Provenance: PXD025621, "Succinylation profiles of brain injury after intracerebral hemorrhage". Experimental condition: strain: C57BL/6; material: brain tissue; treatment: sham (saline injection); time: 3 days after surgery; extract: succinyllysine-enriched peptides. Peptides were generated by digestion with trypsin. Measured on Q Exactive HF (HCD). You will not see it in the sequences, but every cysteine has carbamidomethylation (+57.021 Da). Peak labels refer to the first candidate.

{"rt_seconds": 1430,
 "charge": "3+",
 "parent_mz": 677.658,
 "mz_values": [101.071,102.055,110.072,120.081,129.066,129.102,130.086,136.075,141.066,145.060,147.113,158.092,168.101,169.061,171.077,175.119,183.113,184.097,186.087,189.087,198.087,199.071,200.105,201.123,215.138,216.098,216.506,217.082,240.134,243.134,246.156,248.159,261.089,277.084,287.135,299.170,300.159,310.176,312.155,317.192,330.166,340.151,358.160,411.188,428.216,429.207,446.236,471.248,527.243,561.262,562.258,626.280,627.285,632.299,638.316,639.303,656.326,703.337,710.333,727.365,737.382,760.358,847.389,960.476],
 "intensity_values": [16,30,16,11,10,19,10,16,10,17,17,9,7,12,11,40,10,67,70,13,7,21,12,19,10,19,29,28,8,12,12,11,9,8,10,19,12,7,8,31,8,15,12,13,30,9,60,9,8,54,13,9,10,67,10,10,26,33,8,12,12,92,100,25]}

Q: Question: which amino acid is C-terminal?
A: Arginine, R.

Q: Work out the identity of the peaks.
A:
mz,ion
101.071,Imm-Q
102.055,Imm-E
129.066,internal GA
145.060,internal SG
158.092,a2
169.061,b2-NH3
175.119,y1
183.113,internal LS-H2O
186.087,b2
189.087,internal SE-CO
198.087,internal QS-H2O
199.071,internal SE-H2O
200.105,internal AQ
201.123,internal LS
215.138,internal LE-CO
216.098,internal QS
217.082,internal SE
243.134,internal LE
246.156,y2
287.135,internal AQS
299.170,b3
312.155,internal SEL-H2O
317.192,y3
330.166,internal SEL
340.151,internal EK(succ)-H2O
358.160,internal EK(succ)
411.188,b4-NH3
428.216,b4
429.207,y4-NH3
446.236,y4
471.248,internal LEK(succ)
527.243,b9-H2O^2+
561.262,y5
632.299,y6
638.316,b5-H2O
639.303,b5-NH3
656.326,b5
703.337,y7
710.333,b6-NH3
727.365,b6
760.358,y8
847.389,y9
960.476,y10

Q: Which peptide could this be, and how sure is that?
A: ANLEK(succ)AQSELSGAADEAAR
Probability: 99%